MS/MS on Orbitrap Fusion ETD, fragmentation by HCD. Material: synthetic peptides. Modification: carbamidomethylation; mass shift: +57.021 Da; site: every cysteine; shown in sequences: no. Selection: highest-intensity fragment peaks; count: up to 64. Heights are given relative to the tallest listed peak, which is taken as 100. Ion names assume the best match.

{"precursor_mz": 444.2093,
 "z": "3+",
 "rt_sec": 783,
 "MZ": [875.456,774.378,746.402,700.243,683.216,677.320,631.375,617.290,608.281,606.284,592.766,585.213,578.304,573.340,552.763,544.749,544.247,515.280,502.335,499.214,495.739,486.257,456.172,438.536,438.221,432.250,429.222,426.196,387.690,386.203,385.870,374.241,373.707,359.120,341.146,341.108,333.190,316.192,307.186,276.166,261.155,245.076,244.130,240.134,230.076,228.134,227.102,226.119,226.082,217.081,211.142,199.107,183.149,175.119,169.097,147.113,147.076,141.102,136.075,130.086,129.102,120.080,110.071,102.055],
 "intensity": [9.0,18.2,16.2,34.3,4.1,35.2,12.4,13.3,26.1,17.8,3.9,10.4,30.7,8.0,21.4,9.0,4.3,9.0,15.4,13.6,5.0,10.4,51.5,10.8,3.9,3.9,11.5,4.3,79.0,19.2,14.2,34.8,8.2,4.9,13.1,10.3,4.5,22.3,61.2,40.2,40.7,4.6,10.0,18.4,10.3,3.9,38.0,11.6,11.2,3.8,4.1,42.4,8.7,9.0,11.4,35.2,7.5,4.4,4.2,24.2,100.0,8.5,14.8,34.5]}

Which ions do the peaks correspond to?
147.113 is y1 +K; 261.155 is y2 +N; 374.241 is y3 +I; 502.335 is y4 +K; 631.375 is y5 +E; 316.192 is y5++; 746.402 is y6 +D; 373.707 is y6++; 875.456 is y7 +E; 438.221 is y7++; 495.739 is y8++ +D; 552.763 is y9++ +N; 617.290 is y10++ +E; 227.102 is b2 +PE; 341.146 is b3 +N; 456.172 is b4 +D; 585.213 is b5 +E; 700.243 is b6 +D; 592.766 is b10++; 129.102 is y1-H2O; 130.086 is y1-NH3; 244.130 is y2-NH3; 307.186 is y5-H2O++; 429.222 is y7-H2O++; 544.247 is y9-NH3++; 608.281 is y10-H2O++; 683.216 is b6-NH3; 199.107 is a2; 438.536 is p-NH3+++; 217.081 is internal-DE-CO; 228.134 is internal-IN; 230.076 is internal-ND; 245.076 is internal-DE; 341.108 is internal-END-H2O; 359.120 is internal-END; 486.257 is internal-DEKI; 102.055 is E immonium

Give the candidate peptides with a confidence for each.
{"PENDEDEKINK": 0.99}

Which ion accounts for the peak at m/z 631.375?
The ion at m/z 631.375 is y5, corresponding to the last 5 residues (EKINK), charge 1+.